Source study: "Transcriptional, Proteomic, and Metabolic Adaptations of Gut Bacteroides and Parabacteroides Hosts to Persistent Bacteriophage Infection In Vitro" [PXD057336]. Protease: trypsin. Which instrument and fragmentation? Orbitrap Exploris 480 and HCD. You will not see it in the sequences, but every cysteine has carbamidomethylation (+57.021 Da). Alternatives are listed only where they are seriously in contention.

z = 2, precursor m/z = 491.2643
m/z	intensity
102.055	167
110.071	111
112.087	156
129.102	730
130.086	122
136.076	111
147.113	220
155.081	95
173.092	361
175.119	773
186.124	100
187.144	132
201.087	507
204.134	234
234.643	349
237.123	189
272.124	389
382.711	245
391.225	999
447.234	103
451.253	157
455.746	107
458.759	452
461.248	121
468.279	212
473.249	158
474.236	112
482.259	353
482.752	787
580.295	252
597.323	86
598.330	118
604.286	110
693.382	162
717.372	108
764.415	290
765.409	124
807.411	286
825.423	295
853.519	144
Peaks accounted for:
| m/z | ion |
|---|---|
| 175.12 | y1 |
| 468.28 | y3 |
| 597.32 | y4 |
| 391.23 | y6++ |
| 455.75 | y7++ |
| 201.09 | b2 |
| 272.12 | b3 |
| 807.41 | b7 |
| 451.25 | y3-NH3 |
| 580.30 | y4-NH3 |
| 693.38 | y5-NH3 |
| 764.42 | y6-NH3 |
| 382.71 | y6-NH3++ |
| 447.23 | y7-NH3++ |
| 173.09 | a2 |
| 482.26 | p-H2O++ |
| 482.75 | p-NH3++ |
| 102.06 | Imm-E |
| 110.07 | Imm-H |
| 112.09 | Imm-R-NH3 |
Best candidate: AEALEHRR
Certainty: almost certain, 99%
Modifications: none | Precursor error: -1.1 ppm | Explained intensity: 62% | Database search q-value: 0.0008 | Neutral mass: 980.514 Da | Order not fixed by the main ion series: H6-R7